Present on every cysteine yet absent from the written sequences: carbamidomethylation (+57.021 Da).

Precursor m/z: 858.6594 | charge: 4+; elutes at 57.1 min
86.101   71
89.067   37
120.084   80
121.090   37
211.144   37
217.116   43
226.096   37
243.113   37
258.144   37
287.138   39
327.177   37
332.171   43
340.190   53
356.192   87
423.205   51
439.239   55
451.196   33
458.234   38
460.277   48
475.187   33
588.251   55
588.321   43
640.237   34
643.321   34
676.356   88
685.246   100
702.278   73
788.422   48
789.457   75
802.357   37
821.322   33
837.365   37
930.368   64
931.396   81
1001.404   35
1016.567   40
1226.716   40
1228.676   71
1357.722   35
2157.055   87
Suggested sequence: NQLTSVGDEGGFAPNFNNN[Deamidated]VEPLEVISQAIEK (confidence 15%); alternatively NQLTSVGDEGGFAPNFNN[Deamidated]NVEPLEVISQAIEK (confidence 15%); alternatively NQLTSVGDEGGFAPNFN[Deamidated]NNVEPLEVISQAIEK (confidence 15%); alternatively NQLTSVGDEGGFAPN[Deamidated]FNNNVEPLEVISQAIEK (confidence 10%); alternatively anything else (confidence 45%)
The fragments leave the site open.
Labelled peaks (top candidate):
b3 356.192
imm(F) 120.084
b4-H2O 439.239
y4 460.277
y11 1226.716
y9 1016.567
y2-H2O 258.144
b2 243.113

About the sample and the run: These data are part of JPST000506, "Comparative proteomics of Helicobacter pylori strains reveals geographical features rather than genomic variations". The sample: organism: Helicobacter pylori. Proteins were digested with trypsin.